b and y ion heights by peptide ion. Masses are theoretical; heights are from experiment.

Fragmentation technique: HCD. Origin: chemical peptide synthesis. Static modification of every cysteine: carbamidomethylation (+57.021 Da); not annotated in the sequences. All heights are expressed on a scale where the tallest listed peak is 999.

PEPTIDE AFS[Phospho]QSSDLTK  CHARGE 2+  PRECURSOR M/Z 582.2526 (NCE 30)
650.336 999 "y6+"
945.392 729 "y8+"
219.113 539 "b2+"
147.113 330 "y1+"
248.160 330 "y2+"
563.304 330 "y5+"
778.394 310 "y7+"
361.245 280 "y3+"
476.271 140 "y4+"
546.734 100 "y9++"
386.111 90 "b3+"
803.261 40 "b7+"

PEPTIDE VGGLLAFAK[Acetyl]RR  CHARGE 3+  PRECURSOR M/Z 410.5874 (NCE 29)
565.843 999 "y10++"
537.333 210 "y9++"
452.280 80 "y7++"
157.097 30 "b2+"
395.738 30 "y6++"
175.119 20 "y1+"
508.822 20 "y8++"
214.119 10 "b3+"

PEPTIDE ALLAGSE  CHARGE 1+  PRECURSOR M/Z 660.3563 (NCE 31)
298.213 999 "b3+"
185.128 529 "b2+"
363.151 210 "y4+"
235.092 180 "y2+"
292.114 160 "y3+"
476.235 130 "y5+"
148.060 120 "y1+"